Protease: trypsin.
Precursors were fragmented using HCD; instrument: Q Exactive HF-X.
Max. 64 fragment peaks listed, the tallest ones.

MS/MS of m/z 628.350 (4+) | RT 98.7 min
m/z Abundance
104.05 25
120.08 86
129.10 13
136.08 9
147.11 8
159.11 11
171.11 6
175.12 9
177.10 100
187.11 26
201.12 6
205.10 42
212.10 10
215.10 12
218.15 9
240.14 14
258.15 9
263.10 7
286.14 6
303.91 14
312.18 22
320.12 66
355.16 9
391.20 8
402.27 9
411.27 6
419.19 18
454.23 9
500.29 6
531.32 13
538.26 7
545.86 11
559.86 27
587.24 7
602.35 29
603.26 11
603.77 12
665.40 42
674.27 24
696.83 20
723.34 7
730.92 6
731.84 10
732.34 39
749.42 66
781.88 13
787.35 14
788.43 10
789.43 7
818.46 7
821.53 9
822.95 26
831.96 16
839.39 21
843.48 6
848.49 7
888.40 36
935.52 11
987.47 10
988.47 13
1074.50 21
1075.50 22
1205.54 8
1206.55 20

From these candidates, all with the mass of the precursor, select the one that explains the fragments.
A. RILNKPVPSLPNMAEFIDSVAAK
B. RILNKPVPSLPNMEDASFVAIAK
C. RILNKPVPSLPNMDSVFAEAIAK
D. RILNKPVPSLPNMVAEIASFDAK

(C)
Match counts for b and y ions: 7 for A, 8 for B, 15 for C and 7 for D.

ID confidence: 99%
Explained peaks:
mz,ion
104.05,M immonium
120.08,F immonium
129.10,y1-H2O
147.11,y1
201.12,y2-NH3
218.15,y2
402.27,y4
411.27,b7^2+
531.32,y5
559.86,b10^2+
602.35,y6
665.40,b12^2+
730.92,b13^2+
749.42,y7
788.43,b14^2+
821.53,b7
822.95,b15-H2O^2+
831.96,b15^2+
848.49,y8
935.52,y9
Probable second peptide in the scan: GFDVASVMSVTLSC(+57.02)DHR, charge 3, m/z 627.63; its peaks: y1 175.12, b2 205.10, y2 312.18, b3 320.12, b4 419.19, y4 587.24, y5 674.27, y6 787.35, y7 888.40, y8 987.47, y9 1074.50, y10 1205.54